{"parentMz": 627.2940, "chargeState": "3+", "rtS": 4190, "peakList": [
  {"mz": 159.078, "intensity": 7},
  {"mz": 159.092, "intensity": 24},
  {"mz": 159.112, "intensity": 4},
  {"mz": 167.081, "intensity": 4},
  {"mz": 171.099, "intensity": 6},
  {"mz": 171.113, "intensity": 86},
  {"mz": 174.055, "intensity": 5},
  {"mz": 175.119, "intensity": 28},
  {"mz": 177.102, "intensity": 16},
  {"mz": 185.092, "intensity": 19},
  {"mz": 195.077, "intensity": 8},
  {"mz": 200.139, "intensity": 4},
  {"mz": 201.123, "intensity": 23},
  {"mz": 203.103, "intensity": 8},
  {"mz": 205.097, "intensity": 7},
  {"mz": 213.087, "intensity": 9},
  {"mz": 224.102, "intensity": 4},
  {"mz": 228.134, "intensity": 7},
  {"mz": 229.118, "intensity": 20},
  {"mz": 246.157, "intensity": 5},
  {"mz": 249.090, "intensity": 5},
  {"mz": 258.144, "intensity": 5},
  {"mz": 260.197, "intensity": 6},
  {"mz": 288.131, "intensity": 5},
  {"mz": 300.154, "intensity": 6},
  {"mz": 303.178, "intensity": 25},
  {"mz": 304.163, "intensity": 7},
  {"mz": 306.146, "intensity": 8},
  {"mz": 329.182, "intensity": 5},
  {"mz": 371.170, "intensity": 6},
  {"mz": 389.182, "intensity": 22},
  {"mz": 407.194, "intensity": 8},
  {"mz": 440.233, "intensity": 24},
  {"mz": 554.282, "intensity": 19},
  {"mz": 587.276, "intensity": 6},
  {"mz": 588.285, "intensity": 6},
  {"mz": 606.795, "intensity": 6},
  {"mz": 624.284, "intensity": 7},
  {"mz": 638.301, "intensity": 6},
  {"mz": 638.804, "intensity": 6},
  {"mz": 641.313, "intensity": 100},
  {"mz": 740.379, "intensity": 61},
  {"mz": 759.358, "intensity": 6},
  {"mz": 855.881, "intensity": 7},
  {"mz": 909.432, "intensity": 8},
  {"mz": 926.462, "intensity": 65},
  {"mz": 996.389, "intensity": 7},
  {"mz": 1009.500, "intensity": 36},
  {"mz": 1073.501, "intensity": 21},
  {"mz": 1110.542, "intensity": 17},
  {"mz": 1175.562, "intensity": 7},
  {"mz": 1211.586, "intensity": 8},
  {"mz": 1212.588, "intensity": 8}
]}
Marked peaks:
- 159.08: internal TG
- 159.09: imm(W)
- 171.11: b2
- 175.12: y1
- 177.10: internal GF-CO
- 185.09: internal TT-H2O
- 201.12: internal VE-CO
- 203.10: internal TT
- 205.10: internal GF
- 229.12: internal VE
- 246.16: y2
- 249.09: internal TM[Oxidation]
- 300.15: b3
- 303.18: y3
- 306.15: internal TGF
- 407.19: internal TGFT
- 440.23: y4
- 554.28: y5
- 587.28: b6-H2O
- 624.28: y6-NH3
- 638.30: y11++
- 638.80: y11++ iso1
- 641.31: y6
- 740.38: y7
- 909.43: y8-NH3
- 926.46: y8
- 1009.50: y9-CH4SO
- 1073.50: y9
- 1110.54: y10-CH4SO
- 1211.59: y11-CH4SO
- 1212.59: y11-CH4SO iso1
Peptide: AVETGFTTM[Oxidation]WVSNHGAR (0.99)
Calculated monoisotopic mass: 1878.8683 Da
Error: -4.3 ppm
Cleavages seen: 12 of 16
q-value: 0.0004

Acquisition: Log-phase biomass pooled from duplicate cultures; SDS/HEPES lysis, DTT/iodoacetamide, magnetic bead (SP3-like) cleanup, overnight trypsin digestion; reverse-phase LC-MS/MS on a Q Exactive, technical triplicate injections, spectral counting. Sample conditions: organism: Thalassiosira pseudonana; strain: CCMP1335; material: whole cells; treatment: cobalt added (no zinc); time: log phase; medium: EDTA-buffered trace metal seawater medium. Protease for the digest: trypsin. The experiment used Q Exactive as its mass spectrometer.